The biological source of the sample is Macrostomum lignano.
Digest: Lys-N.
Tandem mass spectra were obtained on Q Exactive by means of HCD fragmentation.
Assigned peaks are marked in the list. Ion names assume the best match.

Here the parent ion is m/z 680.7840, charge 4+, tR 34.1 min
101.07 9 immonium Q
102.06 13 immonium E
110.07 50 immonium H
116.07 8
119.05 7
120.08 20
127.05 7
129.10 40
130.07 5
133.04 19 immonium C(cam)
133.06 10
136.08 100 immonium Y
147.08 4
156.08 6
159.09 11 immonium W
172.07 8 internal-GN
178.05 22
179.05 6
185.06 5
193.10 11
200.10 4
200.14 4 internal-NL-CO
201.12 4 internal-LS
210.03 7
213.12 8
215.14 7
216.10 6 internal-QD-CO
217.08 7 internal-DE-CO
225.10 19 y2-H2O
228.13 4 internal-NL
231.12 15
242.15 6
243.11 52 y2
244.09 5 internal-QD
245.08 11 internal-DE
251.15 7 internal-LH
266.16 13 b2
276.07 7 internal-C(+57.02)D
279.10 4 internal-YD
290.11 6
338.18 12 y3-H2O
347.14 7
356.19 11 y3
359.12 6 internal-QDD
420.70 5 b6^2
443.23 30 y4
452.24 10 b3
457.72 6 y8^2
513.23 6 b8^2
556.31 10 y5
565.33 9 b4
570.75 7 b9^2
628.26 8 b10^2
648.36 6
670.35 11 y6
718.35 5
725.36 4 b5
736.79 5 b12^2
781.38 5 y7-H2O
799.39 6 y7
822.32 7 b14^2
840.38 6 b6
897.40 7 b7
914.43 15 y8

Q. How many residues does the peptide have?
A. Residue count: 23.

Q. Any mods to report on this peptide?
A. Yes, record carbamidomethylation on C5 and carbamidomethylation on C11.

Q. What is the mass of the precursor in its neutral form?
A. 2719.107 Da, the result of (m/z minus 1.00728) times 4.

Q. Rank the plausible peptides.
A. KHWLC(+57.02)DGQDDC(+57.02)GNGYDENLSLHS, 99%

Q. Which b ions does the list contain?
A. b2, b3, b4, b5, b6, b7, b8, b9, b10, b12 and b14.

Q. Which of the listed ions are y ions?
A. y2, y3, y4, y5, y6, y7 and y8.

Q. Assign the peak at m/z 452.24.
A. The signal at m/z 452.24 is annotated b3: the first 3 residues (KHW), charge 1+.